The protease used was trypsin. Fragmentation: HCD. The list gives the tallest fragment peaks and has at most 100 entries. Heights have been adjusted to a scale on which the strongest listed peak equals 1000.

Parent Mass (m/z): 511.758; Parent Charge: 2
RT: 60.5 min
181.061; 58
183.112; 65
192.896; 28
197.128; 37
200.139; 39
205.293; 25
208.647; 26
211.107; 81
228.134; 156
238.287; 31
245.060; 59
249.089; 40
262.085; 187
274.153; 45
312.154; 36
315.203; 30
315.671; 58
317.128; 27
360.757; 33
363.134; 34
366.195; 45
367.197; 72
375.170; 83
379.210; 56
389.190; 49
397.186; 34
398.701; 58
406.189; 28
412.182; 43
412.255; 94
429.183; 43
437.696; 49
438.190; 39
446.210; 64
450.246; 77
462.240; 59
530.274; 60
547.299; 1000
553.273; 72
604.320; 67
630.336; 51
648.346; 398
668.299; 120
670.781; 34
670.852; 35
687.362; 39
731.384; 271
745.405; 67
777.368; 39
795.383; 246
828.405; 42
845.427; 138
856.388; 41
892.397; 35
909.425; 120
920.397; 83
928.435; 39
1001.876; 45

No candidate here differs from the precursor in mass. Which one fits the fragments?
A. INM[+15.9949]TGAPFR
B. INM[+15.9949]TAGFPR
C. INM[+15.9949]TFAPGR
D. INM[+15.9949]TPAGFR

Option D: INM[+15.9949]TPAGFR. Counting the matched b and y ions gives 7 for A, 7 for B, 7 for C and 9 for D.

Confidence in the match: 99%
Ion assignments: 200.139 a2+, 211.107 b2-NH3+, 228.134 b2+, 249.089 internal M[+15.9949]T, 262.085 internal NM[+15.9949], 274.153 y5++, 315.671 y6-H2O++, 363.134 internal NM[+15.9949]T, 375.170 b3+, 379.210 y3+, 389.190 y7-H2O++, 446.210 y8-H2O++, 450.246 y4+, 530.274 y5-NH3+, 547.299 y5+, 630.336 y6-H2O+, 648.346 y6+, 731.384 y7-CH4SO+, 777.368 y7-H2O+, 795.383 y7+, 845.427 y8-CH4SO+, 892.397 y8-NH3+, 909.425 y8+